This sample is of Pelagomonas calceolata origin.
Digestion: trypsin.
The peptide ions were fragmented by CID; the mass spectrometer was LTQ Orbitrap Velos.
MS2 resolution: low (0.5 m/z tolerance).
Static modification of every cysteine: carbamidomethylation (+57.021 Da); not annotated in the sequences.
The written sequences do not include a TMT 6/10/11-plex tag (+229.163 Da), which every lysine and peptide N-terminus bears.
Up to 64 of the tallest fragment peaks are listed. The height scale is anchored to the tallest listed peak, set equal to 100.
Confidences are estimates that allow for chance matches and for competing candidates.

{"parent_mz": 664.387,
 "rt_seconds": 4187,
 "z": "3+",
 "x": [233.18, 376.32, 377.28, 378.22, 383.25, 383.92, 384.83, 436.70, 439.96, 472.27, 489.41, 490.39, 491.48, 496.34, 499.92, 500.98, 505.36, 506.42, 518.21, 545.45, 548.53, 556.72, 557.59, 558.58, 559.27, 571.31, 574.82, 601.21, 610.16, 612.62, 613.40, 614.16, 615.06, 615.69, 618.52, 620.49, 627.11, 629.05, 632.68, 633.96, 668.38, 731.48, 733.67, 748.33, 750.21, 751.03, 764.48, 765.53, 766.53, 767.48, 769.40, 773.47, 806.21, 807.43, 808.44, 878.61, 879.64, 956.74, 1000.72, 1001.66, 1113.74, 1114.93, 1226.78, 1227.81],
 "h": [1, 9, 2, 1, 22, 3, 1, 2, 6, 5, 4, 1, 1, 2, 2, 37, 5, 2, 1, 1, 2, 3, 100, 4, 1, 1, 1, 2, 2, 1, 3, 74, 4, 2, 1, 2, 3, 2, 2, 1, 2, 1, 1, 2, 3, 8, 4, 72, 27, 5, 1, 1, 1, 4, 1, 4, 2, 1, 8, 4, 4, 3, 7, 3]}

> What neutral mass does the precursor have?
Applying (m/z − 1.00728) × 3 yields 1990.139 Da.

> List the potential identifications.
- EVVSEVAGLLPYEK [high]

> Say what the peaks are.
y1 376.32, y1 M+1 377.28, y4^2+ 383.25, y5^2+ 439.96, b7^2+ 472.27, b8^2+ 500.98, y2 505.36, b9^2+ 557.59, b10^2+ 614.16, y4 765.53, y4 M+1 766.53, y5 878.61, y5 M+1 879.64, b8 1000.72, b8 M+1 1001.66, b9 1113.74, b9 M+1 1114.93, b10 1226.78, b10 M+1 1227.81